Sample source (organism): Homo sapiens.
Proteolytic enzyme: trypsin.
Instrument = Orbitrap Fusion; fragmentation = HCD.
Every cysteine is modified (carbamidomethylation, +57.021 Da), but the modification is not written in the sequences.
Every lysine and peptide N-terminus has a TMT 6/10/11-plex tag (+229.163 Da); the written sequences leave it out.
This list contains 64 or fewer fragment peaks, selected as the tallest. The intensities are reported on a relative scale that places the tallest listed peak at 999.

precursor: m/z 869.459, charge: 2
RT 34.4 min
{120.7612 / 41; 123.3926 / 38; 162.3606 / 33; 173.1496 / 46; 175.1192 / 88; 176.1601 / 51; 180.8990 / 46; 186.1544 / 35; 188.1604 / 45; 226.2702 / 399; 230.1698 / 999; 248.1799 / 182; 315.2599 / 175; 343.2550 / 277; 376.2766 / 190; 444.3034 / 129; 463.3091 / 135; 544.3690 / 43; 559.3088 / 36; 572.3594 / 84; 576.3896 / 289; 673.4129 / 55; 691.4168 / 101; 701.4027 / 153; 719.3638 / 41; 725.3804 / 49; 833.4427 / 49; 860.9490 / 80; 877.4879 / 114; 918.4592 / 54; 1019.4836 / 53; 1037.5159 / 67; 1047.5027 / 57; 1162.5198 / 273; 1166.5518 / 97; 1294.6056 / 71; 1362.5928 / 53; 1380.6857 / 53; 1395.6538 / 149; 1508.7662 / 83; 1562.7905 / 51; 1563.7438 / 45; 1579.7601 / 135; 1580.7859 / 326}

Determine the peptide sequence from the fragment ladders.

The precursor, m/z 869.459 with charge state 2+, has neutral mass 1736.903 Da.

The y-ion series, read from the C-terminus, with a start of 19.018 (water plus a proton):
y1 376.2766: +357.2588 = K(+229.16)
y2 463.3091: +87.0325 = S
y3 576.3896: +113.0805 = L/I
y4 691.4168: +115.0272 = D
y ion 877.4879: +186.0711 = a mass that would fit W, or A + D, or E + G
y ion 1037.5159: +160.0280 = C(+57.02)
y ion 1166.5518: +129.0359 = E
y ion 1294.6056: +128.0538 = Q
y ion 1395.6538: +101.0482 = T
From the last y ion to the whole peptide (MH+): 342.26 = L/I with the terminal +229.16

The b ions, taken from the N-terminus, build up from a proton (1.007):
b1 343.2550: +342.2477 = L/I with the terminal +229.16
b2 444.3034: +101.0484 = T
b3 572.3594: +128.0560 = Q
b4 701.4027: +129.0433 = E
b6 918.4592: +217.0565 = a mass that would fit C(+57.02) + G
b7 1047.5027: +129.0435 = E
b8 1162.5198: +115.0171 = D
From the last b ion to the whole peptide (MH+, less water): 557.38 = a gap, not read here

Between the cleavages of b 918.4592 and y 877.4879, by the precursor mass: 57.03 = G

The match is LTQECGEDLSK (calculated mass 1736.902 Da). The ladders do not distinguish L from I.

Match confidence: very high
Fragment annotation: {"tag ion": 230.1698, "a1+": 315.2599, "b1+": 343.2550, "y1+": 376.2766, "b2+": 444.3034, "y2+": 463.3091, "a3+": 544.3690, "b3+": 572.3594, "y3+": 576.3896, "y4-H2O+": 673.4129, "y4+": 691.4168, "b4+": 701.4027, "precursor-NH3++": 860.9490, "y6+": 877.4879, "b6+": 918.4592, "y7-H2O+": 1019.4836, "y7+": 1037.5159, "b7+": 1047.5027, "b8+": 1162.5198, "y8+": 1166.5518, "y9+": 1294.6056, "y10+": 1395.6538}